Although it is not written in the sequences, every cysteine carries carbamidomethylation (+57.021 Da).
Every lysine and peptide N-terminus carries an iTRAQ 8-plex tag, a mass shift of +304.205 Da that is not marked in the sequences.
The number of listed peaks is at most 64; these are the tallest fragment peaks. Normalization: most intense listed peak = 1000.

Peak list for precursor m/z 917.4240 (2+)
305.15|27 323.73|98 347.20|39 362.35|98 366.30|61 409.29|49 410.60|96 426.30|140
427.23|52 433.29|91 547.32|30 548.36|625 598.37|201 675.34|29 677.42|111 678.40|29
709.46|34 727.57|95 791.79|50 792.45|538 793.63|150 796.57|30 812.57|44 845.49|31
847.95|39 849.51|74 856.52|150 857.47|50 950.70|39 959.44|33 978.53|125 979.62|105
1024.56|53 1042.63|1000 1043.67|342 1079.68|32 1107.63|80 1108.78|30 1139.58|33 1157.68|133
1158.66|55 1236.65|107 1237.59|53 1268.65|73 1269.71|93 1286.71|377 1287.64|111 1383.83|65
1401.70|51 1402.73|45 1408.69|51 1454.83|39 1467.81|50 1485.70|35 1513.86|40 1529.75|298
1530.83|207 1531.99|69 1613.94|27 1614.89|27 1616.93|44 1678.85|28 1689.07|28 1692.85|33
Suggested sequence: GADEDGEEETAPGPR (very high, 99%)
Modifications: only the fixed ones; Chemical formula: C67[13C]7H116N21[15N]O32; Matched intensity: 76%; Backbone bonds with an ion: 10 of 14; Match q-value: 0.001; From protein: Protein tweety homolog (Ttyh3, A0A0G2K0W3); Precursor neutral mass: 1832.833 Da
Fragment annotation: 362.35 -> b1 | 409.29 -> y4-NH3 | 426.30 -> y4 | 427.23 -> y4 M+1 | 433.29 -> b2 | 548.36 -> b3 | 598.37 -> y6 | 677.42 -> b4 | 678.40 -> b4 M+1 | 709.46 -> y7-H2O | 727.57 -> y7 | 792.45 -> b5 | 793.63 -> b5 M+1 | 849.51 -> b6 | 856.52 -> y8 | 857.47 -> y8 M+1 | 978.53 -> b7 | 1024.56 -> y10-H2O | 1042.63 -> y10 | 1043.67 -> y10 M+1 | 1079.68 -> a8 | 1107.63 -> b8 | 1108.78 -> b8 M+1 | 1139.58 -> y11-H2O | 1157.68 -> y11 | 1158.66 -> y11 M+1 | 1236.65 -> b9 | 1237.59 -> b9 M+1 | 1268.65 -> y12-H2O | 1269.71 -> y12-NH3 | 1286.71 -> y12 | 1287.64 -> y12 M+1 | 1401.70 -> y13 | 1402.73 -> y13 M+1 | 1408.69 -> b11 | 1454.83 -> y14-H2O

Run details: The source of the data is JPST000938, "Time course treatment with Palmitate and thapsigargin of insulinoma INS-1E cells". In terms of species, the sample is from Rattus rattus. The sample: material: INS-1E insulinoma cells; strain: INS-1E. Cleavage enzyme: trypsin. Fragmentation by CID; spectra measured on LTQ Orbitrap Velos. The fragment scans are low resolution (about ±0.5 m/z).